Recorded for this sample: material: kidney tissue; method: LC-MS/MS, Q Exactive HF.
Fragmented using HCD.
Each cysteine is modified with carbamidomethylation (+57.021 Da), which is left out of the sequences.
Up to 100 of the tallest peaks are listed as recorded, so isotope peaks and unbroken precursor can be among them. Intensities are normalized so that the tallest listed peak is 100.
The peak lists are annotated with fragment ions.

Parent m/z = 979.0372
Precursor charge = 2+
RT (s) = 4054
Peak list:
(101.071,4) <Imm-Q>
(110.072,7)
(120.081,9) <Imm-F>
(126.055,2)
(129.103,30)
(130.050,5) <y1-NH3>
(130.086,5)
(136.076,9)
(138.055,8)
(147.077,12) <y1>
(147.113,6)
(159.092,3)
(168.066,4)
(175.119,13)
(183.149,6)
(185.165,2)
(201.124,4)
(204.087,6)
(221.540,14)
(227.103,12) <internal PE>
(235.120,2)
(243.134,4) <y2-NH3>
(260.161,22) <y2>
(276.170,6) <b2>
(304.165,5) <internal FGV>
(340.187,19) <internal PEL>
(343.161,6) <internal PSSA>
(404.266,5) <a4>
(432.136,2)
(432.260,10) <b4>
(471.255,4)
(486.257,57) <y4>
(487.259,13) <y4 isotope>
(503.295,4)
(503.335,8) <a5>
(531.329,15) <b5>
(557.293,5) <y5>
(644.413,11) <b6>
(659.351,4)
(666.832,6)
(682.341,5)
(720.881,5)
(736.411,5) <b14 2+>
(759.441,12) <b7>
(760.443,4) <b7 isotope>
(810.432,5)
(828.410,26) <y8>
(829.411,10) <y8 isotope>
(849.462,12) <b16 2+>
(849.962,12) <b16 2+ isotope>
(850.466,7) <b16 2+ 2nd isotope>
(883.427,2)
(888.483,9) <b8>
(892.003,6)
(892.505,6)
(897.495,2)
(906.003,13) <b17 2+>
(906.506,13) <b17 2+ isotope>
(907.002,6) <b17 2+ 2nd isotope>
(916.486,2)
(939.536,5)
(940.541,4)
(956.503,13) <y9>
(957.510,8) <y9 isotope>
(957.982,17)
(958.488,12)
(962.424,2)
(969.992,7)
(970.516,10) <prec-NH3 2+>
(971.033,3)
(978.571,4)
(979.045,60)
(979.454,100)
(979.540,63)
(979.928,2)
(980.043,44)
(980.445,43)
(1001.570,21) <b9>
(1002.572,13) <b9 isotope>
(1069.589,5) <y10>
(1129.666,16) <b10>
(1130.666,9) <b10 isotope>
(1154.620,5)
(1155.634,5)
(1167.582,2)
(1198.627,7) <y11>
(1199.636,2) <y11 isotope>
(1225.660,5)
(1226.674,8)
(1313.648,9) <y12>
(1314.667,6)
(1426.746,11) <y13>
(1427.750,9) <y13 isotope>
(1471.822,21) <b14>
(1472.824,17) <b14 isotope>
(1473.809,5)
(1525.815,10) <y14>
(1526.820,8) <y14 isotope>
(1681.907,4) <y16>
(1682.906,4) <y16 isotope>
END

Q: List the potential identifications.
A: KFGVVLDEIKPSSAPELQ (very strong, 99%)

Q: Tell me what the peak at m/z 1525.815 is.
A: The m/z 1525.815 peak is y14, meaning the last 14 residues (VLDEIKPSSAPELQ), charge 1+.

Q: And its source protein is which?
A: Coatomer subunit epsilon (COPE, O14579), residues 65 to 82.

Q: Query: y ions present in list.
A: y1, y2, y4, y5, y8, y9, y10, y11, y12, y13, y14 and y16.